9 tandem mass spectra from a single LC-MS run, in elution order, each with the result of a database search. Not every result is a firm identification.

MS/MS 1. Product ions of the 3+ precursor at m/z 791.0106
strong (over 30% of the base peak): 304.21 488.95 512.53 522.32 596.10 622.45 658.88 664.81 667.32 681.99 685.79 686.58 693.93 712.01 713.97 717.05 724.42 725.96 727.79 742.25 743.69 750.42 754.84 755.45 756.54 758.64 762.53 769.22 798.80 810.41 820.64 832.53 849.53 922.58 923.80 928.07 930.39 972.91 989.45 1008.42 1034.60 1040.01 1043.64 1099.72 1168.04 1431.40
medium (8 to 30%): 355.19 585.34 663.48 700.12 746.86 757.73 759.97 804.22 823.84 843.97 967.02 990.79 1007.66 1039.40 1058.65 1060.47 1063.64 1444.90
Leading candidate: none found
Neutral mass: 2370.010 Da

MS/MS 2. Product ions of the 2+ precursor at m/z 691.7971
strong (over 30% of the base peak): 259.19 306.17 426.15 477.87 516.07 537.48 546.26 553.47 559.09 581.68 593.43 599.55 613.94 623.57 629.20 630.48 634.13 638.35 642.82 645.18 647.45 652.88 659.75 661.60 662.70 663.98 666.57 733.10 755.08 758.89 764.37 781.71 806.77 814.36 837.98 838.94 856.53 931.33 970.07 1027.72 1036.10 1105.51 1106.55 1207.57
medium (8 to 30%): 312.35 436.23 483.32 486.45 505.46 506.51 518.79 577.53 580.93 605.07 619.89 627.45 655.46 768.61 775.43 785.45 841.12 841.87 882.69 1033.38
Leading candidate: no confident match
Neutral mass: 1381.580 Da

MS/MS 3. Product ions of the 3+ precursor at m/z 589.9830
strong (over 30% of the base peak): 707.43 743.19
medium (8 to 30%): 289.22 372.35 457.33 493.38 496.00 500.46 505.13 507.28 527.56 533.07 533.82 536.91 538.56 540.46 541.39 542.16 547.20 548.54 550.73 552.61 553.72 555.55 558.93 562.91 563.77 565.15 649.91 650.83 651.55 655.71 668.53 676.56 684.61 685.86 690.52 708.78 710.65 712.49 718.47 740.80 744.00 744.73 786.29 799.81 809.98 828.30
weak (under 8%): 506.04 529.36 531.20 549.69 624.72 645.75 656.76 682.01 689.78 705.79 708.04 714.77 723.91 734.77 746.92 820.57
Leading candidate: LGIADEALPKAERDNR (fairly high, 95%)
Elemental formula: C74H126N24O26 | Explained intensity: 24% | Neutral mass: 1766.927 Da
Marked peaks: y2+ +NR 289.22, y8++ 493.38, y11++ +EAL 649.91, y12++ +D 707.43, y13++ +A 743.19, b10++ 505.13, b11++ +A 540.46

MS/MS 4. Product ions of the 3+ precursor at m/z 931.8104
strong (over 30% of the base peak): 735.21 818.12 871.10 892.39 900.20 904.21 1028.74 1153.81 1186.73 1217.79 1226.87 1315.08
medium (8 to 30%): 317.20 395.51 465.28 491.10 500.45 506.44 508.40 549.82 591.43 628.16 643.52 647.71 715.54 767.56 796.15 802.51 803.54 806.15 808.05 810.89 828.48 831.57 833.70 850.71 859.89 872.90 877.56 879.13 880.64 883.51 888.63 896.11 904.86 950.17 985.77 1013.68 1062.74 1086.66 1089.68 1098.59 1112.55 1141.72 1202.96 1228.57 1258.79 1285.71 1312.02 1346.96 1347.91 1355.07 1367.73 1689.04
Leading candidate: no peptide assigned
Neutral mass: 2792.409 Da

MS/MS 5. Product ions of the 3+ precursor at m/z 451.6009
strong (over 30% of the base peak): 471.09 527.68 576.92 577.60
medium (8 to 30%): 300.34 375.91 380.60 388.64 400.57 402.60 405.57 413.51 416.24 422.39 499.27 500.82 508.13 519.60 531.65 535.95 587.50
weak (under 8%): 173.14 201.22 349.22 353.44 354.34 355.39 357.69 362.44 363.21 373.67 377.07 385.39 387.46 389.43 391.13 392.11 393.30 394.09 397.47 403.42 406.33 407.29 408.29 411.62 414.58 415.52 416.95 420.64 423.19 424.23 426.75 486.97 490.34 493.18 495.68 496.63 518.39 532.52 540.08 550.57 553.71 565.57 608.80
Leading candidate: SLVIPVEPSAKGR (low, 40%)
Neutral mass: 1351.781 Da
Marked peaks: y8++ 422.39, y9++ +P 471.09, y10++ +I 527.68, y11++ +V 576.92, b2+ +SL 201.22, b3+ +V 300.34

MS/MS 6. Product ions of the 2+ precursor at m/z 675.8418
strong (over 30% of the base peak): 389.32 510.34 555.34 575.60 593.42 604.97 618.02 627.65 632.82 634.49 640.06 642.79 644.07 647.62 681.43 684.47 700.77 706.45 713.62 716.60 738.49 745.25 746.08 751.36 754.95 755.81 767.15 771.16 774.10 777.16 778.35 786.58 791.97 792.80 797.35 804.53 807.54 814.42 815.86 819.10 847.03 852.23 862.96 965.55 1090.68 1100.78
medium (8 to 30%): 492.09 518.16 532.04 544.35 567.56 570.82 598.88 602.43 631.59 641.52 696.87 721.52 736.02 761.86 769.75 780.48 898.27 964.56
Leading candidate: SEGIEEAVFKIE (medium, 75%)
Neutral mass: 1349.669 Da
Marked peaks: y3+ +KIE 389.32, y6+ +AVF 706.45, y8+ +EE 964.56, y11++ +EGI 632.82, b7+ 716.60, b10+ +VFK 1090.68

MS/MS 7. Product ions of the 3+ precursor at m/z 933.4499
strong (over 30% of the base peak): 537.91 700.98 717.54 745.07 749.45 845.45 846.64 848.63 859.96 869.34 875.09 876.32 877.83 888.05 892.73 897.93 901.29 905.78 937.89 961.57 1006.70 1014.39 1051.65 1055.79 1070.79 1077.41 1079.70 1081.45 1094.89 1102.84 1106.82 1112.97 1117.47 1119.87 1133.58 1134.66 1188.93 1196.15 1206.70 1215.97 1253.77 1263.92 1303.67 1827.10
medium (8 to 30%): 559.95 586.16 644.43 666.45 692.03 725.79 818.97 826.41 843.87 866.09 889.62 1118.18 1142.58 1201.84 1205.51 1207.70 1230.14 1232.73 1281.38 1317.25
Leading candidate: no reliable match
Neutral mass: 2797.328 Da

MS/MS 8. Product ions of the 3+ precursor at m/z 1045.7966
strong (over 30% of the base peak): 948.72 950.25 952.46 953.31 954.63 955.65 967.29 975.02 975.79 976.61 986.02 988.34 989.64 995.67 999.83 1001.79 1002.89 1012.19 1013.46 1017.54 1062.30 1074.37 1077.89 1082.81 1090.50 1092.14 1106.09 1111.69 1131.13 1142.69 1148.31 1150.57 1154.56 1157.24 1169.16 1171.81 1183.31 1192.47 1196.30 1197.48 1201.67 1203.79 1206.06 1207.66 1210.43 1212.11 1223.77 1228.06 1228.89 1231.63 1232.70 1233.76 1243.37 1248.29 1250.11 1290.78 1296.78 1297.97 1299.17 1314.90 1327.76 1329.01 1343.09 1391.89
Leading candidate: no reliable match
Neutral mass: 3134.368 Da

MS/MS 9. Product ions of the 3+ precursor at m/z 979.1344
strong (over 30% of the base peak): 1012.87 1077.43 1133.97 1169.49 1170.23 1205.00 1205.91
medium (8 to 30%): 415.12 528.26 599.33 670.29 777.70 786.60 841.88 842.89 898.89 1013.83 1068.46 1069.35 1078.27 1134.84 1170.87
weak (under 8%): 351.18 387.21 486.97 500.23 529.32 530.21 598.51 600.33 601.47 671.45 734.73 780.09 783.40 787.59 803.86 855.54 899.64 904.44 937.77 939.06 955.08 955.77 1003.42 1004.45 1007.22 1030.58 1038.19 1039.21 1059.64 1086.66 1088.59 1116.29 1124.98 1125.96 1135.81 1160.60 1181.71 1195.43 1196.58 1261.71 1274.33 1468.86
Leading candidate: none found
Neutral mass: 2934.381 Da

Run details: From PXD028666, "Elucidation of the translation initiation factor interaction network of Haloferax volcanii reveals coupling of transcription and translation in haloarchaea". The sample was obtained from Haloferax volcanii. The study maps the protein-protein interaction network of archaeal translation initiation factors and RNA polymerase subunits in Haloferax volcanii. N-terminally His6-tagged baits were overproduced in deletion or wild-type strains, affinity isolated under high salt, and co-isolated proteins identified by LC-MS/MS, with DHFR-overproducing and empty-vector strains as negative controls, in three biological replicates. Nickel-chelating Sepharose affinity eluates dialyzed, trypsin digested, C18 desalted; nanoLC on 50 cm C18 column, Orbitrap Velos Pro, data-dependent CID or HCD MS/MS; Proteome Discoverer SEQUEST search. Sample details: material: cytoplasmic extract, nickel affinity eluate; extract: His6-tag co-affinity isolation, tryptic digest. Proteolytic enzyme: trypsin. These are CID spectra acquired on LTQ Orbitrap Velos. Fragments were measured at unit resolution, so match them within 0.5 m/z.